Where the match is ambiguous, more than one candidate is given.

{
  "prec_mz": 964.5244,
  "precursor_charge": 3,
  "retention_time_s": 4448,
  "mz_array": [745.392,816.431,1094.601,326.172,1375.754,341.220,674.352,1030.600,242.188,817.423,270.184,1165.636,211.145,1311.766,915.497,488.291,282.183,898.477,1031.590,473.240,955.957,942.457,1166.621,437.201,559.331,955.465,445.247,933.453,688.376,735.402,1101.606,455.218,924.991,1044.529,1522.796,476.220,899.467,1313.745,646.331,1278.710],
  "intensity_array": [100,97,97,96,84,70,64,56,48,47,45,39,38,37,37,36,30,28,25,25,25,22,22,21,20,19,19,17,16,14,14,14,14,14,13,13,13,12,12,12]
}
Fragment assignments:
- 735.402: y7
- 898.477: y8 +Y
- 1094.601: y10 +PV
- 1165.636: y11 +A
- 1278.710: y12 +I
- 1375.754: y13 +P
- 688.376: y13++
- 270.184: b2 +(cam)-IV
- 341.220: b3 +A
- 488.291: b4 +F
- 559.331: b5 +A
- 674.352: b6 +D
- 745.392: b7 +A
- 816.431: b8 +A
- 915.497: b9 +V
- 1044.529: b10 +E
- 1030.600: y10-CH4SO
- 1311.766: y13-CH4SO
- 242.188: a2
- 211.145: PI internal
- 282.183: PIA internal
- 326.172: VEP internal
- 455.218: EPID internal
- 473.240: PIDF internal
Likeliest peptide: (cam)-IVAFADAAVEPIDFPIAPVYAASM(ox)VLK, fair, 75%; else anything else, speculative, 25%
Precursor neutral mass: 2890.551 Da

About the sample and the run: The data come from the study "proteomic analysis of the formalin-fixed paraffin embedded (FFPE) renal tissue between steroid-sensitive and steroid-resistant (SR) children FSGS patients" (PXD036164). Organism: Homo sapiens. Conditions of this sample: material: kidney biopsy, formalin-fixed paraffin-embedded; clinical group: focal segmental glomerulosclerosis (children). For digestion, trypsin was used. Acquisition details: instrument Q Exactive HF, fragmentation HCD.